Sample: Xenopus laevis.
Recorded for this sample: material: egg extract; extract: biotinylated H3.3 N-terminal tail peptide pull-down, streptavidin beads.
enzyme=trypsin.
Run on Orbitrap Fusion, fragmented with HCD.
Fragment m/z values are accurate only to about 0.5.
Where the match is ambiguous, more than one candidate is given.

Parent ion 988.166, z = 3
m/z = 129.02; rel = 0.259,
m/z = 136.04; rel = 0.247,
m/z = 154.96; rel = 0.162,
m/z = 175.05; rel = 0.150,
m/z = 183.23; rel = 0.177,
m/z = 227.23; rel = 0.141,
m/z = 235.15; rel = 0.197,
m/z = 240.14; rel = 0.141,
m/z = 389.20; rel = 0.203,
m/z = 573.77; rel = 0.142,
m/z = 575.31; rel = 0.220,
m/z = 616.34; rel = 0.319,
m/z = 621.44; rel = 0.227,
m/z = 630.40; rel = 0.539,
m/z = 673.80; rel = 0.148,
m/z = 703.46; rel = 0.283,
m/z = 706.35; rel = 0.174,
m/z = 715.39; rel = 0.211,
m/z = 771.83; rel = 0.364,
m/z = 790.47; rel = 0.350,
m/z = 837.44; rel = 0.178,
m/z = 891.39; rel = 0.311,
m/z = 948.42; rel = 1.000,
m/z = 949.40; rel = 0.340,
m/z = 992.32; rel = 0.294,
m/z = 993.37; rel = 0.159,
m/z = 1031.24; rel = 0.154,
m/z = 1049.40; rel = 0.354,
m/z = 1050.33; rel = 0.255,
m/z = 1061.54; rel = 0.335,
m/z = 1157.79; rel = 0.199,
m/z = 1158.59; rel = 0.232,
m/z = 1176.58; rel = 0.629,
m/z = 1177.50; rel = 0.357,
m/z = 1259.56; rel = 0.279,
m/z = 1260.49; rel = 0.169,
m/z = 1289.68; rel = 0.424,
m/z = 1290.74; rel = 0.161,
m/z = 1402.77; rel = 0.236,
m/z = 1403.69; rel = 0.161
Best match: HPSSYEYQGPISTLLLDLGTSQGEITR - 99%
PTMs: none; Molecular formula: C130H204N34O45; Matched intensity: 82%; Bonds covered: 17 of 26; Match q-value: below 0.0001; Protein match: Symplekin (sympk, Q7ZYV9); Residues whose order the peaks leave open: H1-P2, S3-Q8, T13-L14, G23-E24, I25-T26
Fragment annotation: 175.05 [y1 +R], 389.20 [y3 +IT], 575.31 [y5 +GE], 703.46 [y6 +Q], 790.47 [y7 +S], 891.39 [y8 +T], 948.42 [y9 +G], 1061.54 [y10 +L], 1176.58 [y11 +D], 1289.68 [y12 +L], 1402.77 [y13 +L], 235.15 [b2 +HP], 992.32 [b8], 1049.40 [b9 +G], 573.77 [b10²⁺ +P], 1259.56 [b11 +I], 630.40 [b11²⁺], 673.80 [b12²⁺ +S], 837.44 [b15²⁺ +TLL], 1158.59 [y11-H2O], 621.44 [b11-H2O²⁺], 715.39 [b13-H2O²⁺], 771.83 [b14-H2O²⁺], 136.04 [immonium Y], 949.40 [y9 iso1], 993.37 [b8 iso1], 1177.50 [y11 iso1], 1260.49 [b11 iso1], 1290.74 [y12 iso1], 1403.69 [y13 iso1]